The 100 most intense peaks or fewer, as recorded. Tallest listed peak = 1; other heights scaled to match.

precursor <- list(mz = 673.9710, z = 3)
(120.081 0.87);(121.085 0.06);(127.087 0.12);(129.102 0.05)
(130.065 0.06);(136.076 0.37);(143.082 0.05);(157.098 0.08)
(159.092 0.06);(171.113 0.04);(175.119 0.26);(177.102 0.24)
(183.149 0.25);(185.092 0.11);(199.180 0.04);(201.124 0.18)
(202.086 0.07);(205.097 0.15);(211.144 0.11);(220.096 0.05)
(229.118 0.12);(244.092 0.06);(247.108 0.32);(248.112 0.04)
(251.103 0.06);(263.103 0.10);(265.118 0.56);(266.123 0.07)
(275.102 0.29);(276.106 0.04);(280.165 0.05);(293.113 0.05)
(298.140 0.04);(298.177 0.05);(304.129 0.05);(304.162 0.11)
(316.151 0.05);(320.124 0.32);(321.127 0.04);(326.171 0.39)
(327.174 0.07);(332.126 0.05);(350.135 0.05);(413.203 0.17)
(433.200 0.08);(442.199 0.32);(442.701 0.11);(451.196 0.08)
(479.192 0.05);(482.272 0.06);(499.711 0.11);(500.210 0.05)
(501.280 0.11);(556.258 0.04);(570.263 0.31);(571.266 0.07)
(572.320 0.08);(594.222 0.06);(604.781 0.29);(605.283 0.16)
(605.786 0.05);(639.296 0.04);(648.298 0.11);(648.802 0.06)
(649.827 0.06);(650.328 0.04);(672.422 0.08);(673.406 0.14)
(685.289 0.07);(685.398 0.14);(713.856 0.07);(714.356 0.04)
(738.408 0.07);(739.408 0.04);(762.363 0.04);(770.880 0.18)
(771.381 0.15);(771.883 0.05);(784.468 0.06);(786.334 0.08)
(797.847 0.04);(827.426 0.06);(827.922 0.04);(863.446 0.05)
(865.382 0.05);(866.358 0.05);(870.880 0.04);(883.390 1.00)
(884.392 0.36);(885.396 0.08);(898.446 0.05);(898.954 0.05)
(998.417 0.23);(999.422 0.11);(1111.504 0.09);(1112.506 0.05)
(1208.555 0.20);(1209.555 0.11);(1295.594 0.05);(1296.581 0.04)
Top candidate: EYGFDLSPLDPTDHEER
ID confidence: confident
Alternatives: -
Modifications: none | Elemental formula: C88H126N22O33 | Calculated mass: 2018.8858 Da | Mass error: +2.7 ppm | Bonds covered: 13 of 16 | Source protein: L-plastin (PTSG_00515, F2TWP3) | Protein positions: 318-334 | Order taken from the database: E1-Y2, F4-L6
Peaks accounted for: y7 883.390 | imm F 120.081 | a2 265.118 | int(PLD) 326.171 | imm Y 136.076 | y7+i 884.392 | int(GFD) 320.124 | y7^2 442.199 | y4 570.263 | y10^2 604.781 | b2-H2O 275.102 | y1 175.119 | int(PL-CO) 183.149 | int(GF-CO) 177.102 | y8 998.417 | y10 1208.555 | int(LS) 201.124 | int(DLSP) 413.203 | y10^2+i 605.283 | int(GF) 205.097 | int(DL) 229.118 | y8^2 499.711 | int(SP) 185.092 | y10+i 1209.555 | int(PL) 211.144 | y7^2+i 442.701 | y2 304.162 | y11^2 648.298 | y8+i 999.422 | int(FD) 263.103 | y9 1111.504 | int(PTDH) 451.196 | int(SP-CO) 157.098 | y3 433.200 | y7+2i 885.396 | y6 786.334 | a2+i 266.123 | int(PLD)+i 327.174 | y4+i 571.266 | y5 685.289 | imm F+i 121.085 | y11^2+i 648.802 | b5-H2O 594.222 | y10^2+2i 605.786 | y7-H2O 865.382 | y8^2+i 500.210 | b4-H2O 479.192 | y11 1295.594 | int(DLS) 316.151 | int(LSP-H2O) 280.165 | b3-H2O 332.126 | int(LSP) 298.177 | y9+i 1112.506 | b2 293.113 | b3 350.135 | y7-NH3 866.358 | y11-H2O^2 639.296 | int(GFD)+i 321.127 | y9^2 556.258 | b2-H2O+i 276.106 | int(DLS-H2O) 298.140

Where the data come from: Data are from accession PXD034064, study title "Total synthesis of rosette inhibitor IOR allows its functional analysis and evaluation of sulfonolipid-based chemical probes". The proteins had been digested by trypsin.